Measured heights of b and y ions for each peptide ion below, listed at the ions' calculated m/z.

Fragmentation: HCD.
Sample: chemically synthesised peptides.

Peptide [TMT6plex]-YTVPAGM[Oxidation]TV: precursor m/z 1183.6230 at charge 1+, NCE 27
393.234	8	b1+
494.281	22	b2+
591.281	43	y6+
593.350	100	b3+
690.349	3	y7+
761.440	12	b5+
791.397	2	y8+
818.461	6	b6+
965.496	6	b7+
1066.544	5	b8+

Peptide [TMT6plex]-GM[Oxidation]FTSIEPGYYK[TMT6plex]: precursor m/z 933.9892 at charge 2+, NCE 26
287.192	4	b1+
376.276	22	y1+
434.227	7	b2+
539.339	18	y2+
581.295	7	b3+
682.343	10	b4+
702.402	5	y3+
759.424	4	y4+
769.375	7	b5+
856.477	100	y5+
882.459	16	b6+
985.519	26	y6+
1011.502	47	b7+
1098.603	10	y7+
1165.576	2	b9+
1185.635	16	y8+
1286.683	9	y9+
1328.639	5	b10+
1433.751	6	y10+
1491.703	5	b11+

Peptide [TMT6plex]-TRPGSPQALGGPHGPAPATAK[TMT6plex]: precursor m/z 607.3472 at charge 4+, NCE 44
244.163	1	b2++
331.218	1	b1+
358.729	3	y5++
364.716	3	b5++
376.276	22	y1+
413.243	2	b6++
447.313	18	y2+
468.272	1	y13+++
477.272	21	b7++
495.942	5	b13+++
512.790	45	b8++
514.949	4	b14+++
548.361	22	y3+
569.333	15	b9++
597.843	32	b10++
619.398	15	y4+
626.354	100	b11++
674.880	3	b12++
716.450	34	y5+
728.425	2	b5+
743.410	3	b13++
771.921	2	b14++
787.488	5	y6+
884.540	4	y7+
941.562	3	y8+
953.537	3	b7+
1024.574	5	b8+
1194.679	2	b10+
1251.701	9	b11+

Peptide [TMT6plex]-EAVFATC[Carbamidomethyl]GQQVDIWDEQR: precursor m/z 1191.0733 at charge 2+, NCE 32
175.119	24	y1+
303.178	29	y2+
359.213	47	b1+
430.250	71	b2+
432.220	76	y3+
529.318	94	b3+
547.247	18	y4+
676.387	71	b4+
733.326	29	y5+
747.424	53	b5+
846.410	100	y6+
848.472	24	b6+
961.437	24	y7+
1008.502	6	b7+
1060.506	6	y8+
1065.524	6	b8+
1188.564	12	y9+
1193.582	12	b9+
1321.641	6	b10+
1373.644	12	y11+
1420.709	6	b11+
1533.675	6	y12+
1535.736	12	b12+
1634.723	12	y13+
1705.760	12	y14+

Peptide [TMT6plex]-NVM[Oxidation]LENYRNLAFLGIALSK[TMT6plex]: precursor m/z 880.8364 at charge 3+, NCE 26
344.213	33	b1+
376.276	67	y1+
443.282	33	b2+
463.308	67	y2+
576.392	67	y3+
647.429	100	y4+
760.513	17	y5+
782.411	17	b11++
817.534	83	y6+
855.945	33	b12++
905.033	50	y14++
912.487	33	b13++
930.619	33	y7+
940.998	33	b14++
969.554	17	y15++
997.540	33	b15++
1026.096	33	y16++
1033.059	33	b16++
1077.687	33	y8+
1089.601	17	b17++
1148.724	17	y9+
1149.148	17	y18++

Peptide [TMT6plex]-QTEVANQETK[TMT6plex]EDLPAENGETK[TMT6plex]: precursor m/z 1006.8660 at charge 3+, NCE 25
477.323	6	y2+
777.430	6	y5+
794.441	6	b10++
858.962	12	b11++
916.476	100	b12++
945.515	12	y13++
973.018	50	b13++
1000.526	12	b7+
1074.563	31	y8+
1121.584	12	b16++
1131.087	6	y16++
1166.605	6	y17++
1187.647	38	y9+
1216.140	12	y18++
1271.637	12	b19++
1331.185	12	y20++
1431.716	12	y11+

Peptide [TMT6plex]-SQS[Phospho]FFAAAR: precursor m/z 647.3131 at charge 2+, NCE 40
175.119	100	y1+
246.156	13	y2+
317.193	32	y3+
388.230	16	y4+
445.261	21	b2+
535.299	10	y5+
682.367	16	y6+
759.328	4	b4+

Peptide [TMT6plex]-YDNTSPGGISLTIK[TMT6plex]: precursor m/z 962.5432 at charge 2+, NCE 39
376.276	100	y1+
393.234	28	b1+
489.360	34	y2+
508.260	81	b2+
590.407	37	y3+
622.303	31	b3+
703.492	11	y4+
723.351	31	b4+
790.524	23	y5+
810.383	42	b5+
903.608	4	y6+
960.629	6	y7+
964.457	5	b7+
1017.651	4	y8+
1021.479	15	b8+
1114.703	25	y9+
1134.563	9	b9+
1201.735	7	y10+
1221.595	6	b10+
1302.783	2	y11+
1334.679	3	b11+
1416.826	2	y12+
1435.727	3	b12+
1531.853	1	y13+

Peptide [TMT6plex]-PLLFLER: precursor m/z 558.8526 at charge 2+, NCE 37
175.119	100	y1+
304.162	6	y2+
327.223	2	b1+
417.246	5	y3+
440.307	32	b2+
553.391	67	b3+
564.314	12	y4+
677.398	12	y5+
700.460	76	b4+
790.482	10	y6+
813.544	34	b5+
942.586	33	b6+

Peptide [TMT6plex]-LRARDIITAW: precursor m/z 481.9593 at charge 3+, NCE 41
205.097	65	y1+
250.181	5	b2++
276.134	15	y2+
343.254	10	b1+
363.750	23	b4++
421.264	100	b5++
477.806	40	b6++
499.355	7	b2+
534.348	25	b7++
570.393	7	b3+
584.872	23	b8++
841.521	3	b5+

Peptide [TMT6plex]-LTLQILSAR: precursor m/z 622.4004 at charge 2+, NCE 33
175.119	99	y1+
246.156	14	y2+
333.188	14	y3+
343.254	100	b1+
444.302	34	b2+
446.272	16	y4+
557.386	30	b3+
559.356	9	y5+
685.445	93	b4+
687.415	31	y6+
798.529	76	b5+
800.499	32	y7+
901.547	87	y8+
911.613	41	b6+
998.645	20	b7+
1069.682	11	b8+

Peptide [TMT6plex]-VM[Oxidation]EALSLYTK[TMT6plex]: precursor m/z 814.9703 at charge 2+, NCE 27
329.239	100	b1+
376.276	92	y1+
476.274	17	b2+
477.323	84	y2+
605.317	33	b3+
640.387	77	y3+
676.354	32	b4+
753.471	43	y4+
789.438	43	b5+
840.503	84	y5+
876.470	25	b6+
953.587	44	y6+
989.554	37	b7+
1024.624	49	y7+
1152.617	34	b8+
1153.667	45	y8+
1253.665	25	b9+
1300.702	55	y9+